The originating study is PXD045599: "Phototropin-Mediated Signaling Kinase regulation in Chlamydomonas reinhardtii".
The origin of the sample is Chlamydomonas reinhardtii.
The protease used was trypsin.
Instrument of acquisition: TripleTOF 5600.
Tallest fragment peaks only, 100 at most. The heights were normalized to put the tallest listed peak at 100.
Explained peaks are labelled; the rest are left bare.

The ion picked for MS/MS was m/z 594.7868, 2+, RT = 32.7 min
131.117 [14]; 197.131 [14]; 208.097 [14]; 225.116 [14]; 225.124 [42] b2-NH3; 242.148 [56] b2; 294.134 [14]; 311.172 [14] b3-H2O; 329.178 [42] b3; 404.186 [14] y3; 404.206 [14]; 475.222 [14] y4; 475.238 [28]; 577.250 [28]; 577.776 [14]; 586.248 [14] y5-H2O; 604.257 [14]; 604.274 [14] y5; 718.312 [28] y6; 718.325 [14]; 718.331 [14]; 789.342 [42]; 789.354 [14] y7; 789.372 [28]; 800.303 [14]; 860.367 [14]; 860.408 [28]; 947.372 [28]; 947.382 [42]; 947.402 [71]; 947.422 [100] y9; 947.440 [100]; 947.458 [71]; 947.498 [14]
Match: LQSAANEANDR, near certain, 99%
Molecular formula: C46H77N17O20 | Precursor error: +5.0 ppm | Intensity explained: 35% | Cleavages seen: 7 of 10 | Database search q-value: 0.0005 | Taxon: Chlamydomonas reinhardtii | Precursor neutral mass: 1187.559 Da